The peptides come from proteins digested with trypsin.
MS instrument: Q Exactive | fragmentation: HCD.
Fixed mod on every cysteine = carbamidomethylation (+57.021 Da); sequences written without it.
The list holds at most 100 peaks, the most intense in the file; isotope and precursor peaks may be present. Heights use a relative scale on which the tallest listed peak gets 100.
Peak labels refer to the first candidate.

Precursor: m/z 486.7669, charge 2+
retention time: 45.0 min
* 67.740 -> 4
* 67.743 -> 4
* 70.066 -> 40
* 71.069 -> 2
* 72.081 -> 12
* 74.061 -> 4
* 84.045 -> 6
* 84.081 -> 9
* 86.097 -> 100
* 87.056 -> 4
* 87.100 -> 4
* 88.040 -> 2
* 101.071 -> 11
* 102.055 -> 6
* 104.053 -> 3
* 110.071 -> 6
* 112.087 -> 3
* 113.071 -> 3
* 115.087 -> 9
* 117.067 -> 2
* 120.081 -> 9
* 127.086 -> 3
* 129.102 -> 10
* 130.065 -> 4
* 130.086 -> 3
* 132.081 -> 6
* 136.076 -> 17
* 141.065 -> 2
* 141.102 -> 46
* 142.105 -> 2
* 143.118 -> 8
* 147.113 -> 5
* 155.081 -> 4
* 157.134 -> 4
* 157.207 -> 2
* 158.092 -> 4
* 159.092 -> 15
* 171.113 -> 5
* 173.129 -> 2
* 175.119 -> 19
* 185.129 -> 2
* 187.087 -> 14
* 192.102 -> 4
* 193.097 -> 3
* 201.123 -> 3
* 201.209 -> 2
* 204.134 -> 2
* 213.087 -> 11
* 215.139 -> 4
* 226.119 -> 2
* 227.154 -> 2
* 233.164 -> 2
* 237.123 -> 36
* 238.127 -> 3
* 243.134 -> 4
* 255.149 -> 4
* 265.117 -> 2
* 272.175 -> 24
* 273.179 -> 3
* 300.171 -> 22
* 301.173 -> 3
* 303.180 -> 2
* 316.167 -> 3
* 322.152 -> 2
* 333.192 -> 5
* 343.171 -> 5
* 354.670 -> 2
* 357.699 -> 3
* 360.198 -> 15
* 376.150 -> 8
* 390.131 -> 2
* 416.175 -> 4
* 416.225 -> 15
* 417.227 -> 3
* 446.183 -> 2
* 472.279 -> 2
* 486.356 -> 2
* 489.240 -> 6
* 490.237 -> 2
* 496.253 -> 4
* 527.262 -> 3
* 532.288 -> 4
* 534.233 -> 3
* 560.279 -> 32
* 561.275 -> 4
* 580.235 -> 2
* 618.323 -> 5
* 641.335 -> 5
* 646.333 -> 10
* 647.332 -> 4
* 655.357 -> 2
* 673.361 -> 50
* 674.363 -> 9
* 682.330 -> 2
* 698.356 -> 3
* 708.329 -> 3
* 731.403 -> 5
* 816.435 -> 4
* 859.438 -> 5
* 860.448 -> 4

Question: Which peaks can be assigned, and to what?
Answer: y1 +R at 175.119, y3 +GA at 303.180, y4 +G at 360.198, y5 +E at 489.240, y6 +A at 560.279, y7 +L at 673.361, y8 +W at 859.438, b2 +LW at 300.171, y1-NH3 at 158.092, y4-NH3 at 343.171, y7-H2O at 655.357, a2 at 272.175, imm. E-H2O at 84.045, imm. L/I at 86.097, imm. E at 102.055, imm. R-NH3 at 112.087, imm. W at 159.092, imm. L/I 13C at 87.100, a2 13C at 273.179, b2 13C at 301.173, y7 13C at 674.363, y8 13C at 860.448

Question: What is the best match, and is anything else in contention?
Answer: LWLAEGGAR - 99%

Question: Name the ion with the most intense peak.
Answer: Ion: imm. L/I. m/z: 86.097. Corresponds to the immonium ion of leucine or isoleucine.